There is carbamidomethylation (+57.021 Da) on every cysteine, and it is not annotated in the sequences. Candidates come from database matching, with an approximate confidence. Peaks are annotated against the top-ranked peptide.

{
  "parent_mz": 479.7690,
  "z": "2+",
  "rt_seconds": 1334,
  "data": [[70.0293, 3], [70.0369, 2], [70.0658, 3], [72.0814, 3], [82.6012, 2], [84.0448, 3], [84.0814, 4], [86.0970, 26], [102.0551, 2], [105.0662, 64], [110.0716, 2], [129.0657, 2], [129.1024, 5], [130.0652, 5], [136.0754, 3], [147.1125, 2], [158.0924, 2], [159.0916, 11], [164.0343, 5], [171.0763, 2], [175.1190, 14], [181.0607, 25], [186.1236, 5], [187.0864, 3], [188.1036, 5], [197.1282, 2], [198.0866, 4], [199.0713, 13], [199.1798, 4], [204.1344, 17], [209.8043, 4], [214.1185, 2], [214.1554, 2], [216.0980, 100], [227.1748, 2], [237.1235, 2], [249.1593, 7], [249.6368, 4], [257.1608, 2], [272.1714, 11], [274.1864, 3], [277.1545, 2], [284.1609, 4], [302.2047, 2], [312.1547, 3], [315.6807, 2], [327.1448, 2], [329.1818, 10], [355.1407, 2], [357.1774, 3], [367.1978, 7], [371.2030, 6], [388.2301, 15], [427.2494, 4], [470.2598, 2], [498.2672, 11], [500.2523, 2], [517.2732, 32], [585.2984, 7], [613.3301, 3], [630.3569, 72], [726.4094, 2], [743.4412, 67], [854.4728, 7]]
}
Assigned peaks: 175.1190 -> y1 | 274.1864 -> y2 | 388.2301 -> y3 | 517.2732 -> y4 | 630.3569 -> y5 | 315.6807 -> y5^2 | 743.4412 -> y6 | 216.0980 -> b2 | 329.1818 -> b3 | 158.0924 -> y1-17 | 257.1608 -> y2-17 | 371.2030 -> y3-17 | 613.3301 -> y5-17 | 726.4094 -> y6-17 | 854.4728 -> y7-17 | 427.2494 -> y7-18^2 | 198.0866 -> b2-18 | 199.0713 -> b2-17 | 312.1547 -> b3-17 | 188.1036 -> a2 | 186.1236 -> internal NV-28 | 199.1798 -> internal IL-28 | 214.1185 -> internal NV | 227.1748 -> internal IL | 357.1774 -> internal LEN | 470.2598 -> internal ILEN | 72.0814 -> imm. V | 84.0448 -> imm. E-18 | 86.0970 -> imm. L/I | 102.0551 -> imm. E
Possible peptides:
1. SQILENVR - 99%
Modified residues: none | Chemical formula: C40H71N13O14

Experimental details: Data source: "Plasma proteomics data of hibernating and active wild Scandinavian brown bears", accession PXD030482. Organism: Ursus arctos arctos. Conditions of this sample: material: blood plasma (EDTA); extract: 50K MWCO filter permeate. Cleaved with trypsin. The fragmentation method was HCD, and the measurements were made on Q Exactive HF.